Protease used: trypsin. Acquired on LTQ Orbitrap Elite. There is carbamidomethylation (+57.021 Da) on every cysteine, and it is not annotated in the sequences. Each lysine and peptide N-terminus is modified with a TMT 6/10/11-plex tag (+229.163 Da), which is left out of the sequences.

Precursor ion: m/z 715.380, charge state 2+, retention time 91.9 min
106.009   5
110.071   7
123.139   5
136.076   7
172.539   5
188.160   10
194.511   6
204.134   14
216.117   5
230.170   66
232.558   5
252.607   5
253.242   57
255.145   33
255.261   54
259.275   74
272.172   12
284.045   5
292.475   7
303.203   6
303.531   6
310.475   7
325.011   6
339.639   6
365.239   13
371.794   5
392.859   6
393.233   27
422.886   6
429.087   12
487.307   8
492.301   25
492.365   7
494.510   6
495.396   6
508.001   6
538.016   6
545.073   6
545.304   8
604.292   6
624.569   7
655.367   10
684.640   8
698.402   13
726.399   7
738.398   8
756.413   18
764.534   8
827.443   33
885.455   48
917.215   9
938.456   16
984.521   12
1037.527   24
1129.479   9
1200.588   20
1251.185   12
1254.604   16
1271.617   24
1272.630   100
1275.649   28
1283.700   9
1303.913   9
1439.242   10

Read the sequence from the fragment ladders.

The precursor appears at m/z 715.380 with charge 2+; its neutral mass is 1428.745 Da.

y ladder, starting at 19.018 for water plus a proton, read from the C-terminus:
y2 272.172: +253.154 = a gap consistent with P + R
y ion 545.304: +273.132 = a gap consistent with C(+57.02) + L/I
y ion 938.456: +393.152 = a gap that this step does not resolve
y ion 1037.527: +99.071 = V
Delta mass, final y ion to intact peptide (MH+): 392.23 = Y with the terminal +229.16

b series (read from the N-terminus; start 1.007, a proton):
b1 393.233: +392.226 = Y with the terminal +229.16
b2 492.301: +99.068 = V
b3 655.367: +163.066 = Y
b4 756.413: +101.046 = T
b5 885.455: +129.042 = E
b6 984.521: +99.066 = V

Between the cleavages of b 984.521 and y 272.172, by the precursor mass: 174.07 = perhaps S + S

Putting the steps together: YVYTEV(174.07 Da)(253.154 Da). This is not a full sequence.

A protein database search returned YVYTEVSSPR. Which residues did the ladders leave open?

174.07: SS, 174.064 by calculation
253.154: PR, 253.154 by calculation
Total: 1428.745 Da calculated, 1428.745 Da from the precursor.

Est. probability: 99%
Annotation:
mz,ion
272.172,y2
545.304,y5
938.456,y8
1037.527,y9
393.233,b1
492.301,b2
655.367,b3
756.413,b4
885.455,b5
984.521,b6
255.145,y2-NH3
738.398,b4-H2O
365.239,a1
136.076,imm. Y
230.170,whole tag